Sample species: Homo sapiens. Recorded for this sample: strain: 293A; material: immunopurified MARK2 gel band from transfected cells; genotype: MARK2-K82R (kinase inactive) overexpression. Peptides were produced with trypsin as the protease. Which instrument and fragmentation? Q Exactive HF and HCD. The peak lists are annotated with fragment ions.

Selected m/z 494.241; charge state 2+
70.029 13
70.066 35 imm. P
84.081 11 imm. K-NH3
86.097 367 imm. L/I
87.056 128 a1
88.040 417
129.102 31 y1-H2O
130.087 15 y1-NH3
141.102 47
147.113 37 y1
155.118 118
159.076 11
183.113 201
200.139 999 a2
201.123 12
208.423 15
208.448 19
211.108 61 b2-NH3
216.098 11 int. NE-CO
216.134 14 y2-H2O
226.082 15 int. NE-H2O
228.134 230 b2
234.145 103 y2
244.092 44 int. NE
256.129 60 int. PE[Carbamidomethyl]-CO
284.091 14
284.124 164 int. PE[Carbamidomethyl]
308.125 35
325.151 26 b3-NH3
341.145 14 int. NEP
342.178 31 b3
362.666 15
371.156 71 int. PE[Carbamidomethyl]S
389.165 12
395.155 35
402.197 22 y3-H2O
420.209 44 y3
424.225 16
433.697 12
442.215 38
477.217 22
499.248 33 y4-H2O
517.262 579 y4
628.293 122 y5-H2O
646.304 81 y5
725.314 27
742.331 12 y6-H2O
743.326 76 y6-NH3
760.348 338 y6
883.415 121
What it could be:
  NLNEPE[Carbamidomethyl]SK | 0.90
Chemical formula: C40H66N12O17
Matched intensity: 76%
Source protein: Serine/threonine-protein kinase MARK2 (MARK2, Q7KZI7)
Order taken from the database: N1-L2